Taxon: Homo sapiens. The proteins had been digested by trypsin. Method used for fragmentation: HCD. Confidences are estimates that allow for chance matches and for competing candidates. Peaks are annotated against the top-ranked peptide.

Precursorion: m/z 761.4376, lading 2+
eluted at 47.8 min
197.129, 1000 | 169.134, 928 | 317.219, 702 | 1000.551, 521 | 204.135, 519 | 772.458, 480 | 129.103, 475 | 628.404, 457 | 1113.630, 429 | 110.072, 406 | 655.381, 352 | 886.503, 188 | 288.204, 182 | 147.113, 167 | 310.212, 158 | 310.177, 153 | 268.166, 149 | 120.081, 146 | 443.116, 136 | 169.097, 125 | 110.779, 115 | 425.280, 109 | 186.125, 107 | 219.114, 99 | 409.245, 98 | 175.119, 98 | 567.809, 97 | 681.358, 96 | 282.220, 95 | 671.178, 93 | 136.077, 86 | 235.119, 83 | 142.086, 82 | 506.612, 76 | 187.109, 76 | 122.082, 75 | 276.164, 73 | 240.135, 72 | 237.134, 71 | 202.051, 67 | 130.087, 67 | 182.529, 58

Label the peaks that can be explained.
147.113 y1 +K; 204.135 y2 +G; 317.219 y3 +L; 628.404 y6 +PTI; 772.458 y8 +GS; 886.503 y9 +N; 1000.551 y10 +N; 1113.630 y11 +I; 655.381 y13++ +PV; 142.086 b1 +(+42.01)-V; 310.177 b3 +AP; 409.245 b4 +V; 129.103 y1-H2O; 130.087 y1-NH3; 186.125 y2-H2O; 187.109 y2-NH3; 169.097 internal-AP; 169.134 internal-PV-CO; 197.129 internal-PV; 268.166 internal-APV; 310.212 internal-PVI; 425.280 internal-PTIL

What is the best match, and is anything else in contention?
(+42.01)-VAPVINNGSPTILGK
Posterior probability: 0.99

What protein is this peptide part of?
Metastasis-associated protein MTA1 (MTA1, Q13330), residues 568 to 582.

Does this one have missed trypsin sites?
Missed sites: 0.

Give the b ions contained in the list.
b1, b3 and b4.

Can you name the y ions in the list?
y1, y2, y3, y6, y8, y9, y10, y11 and y13.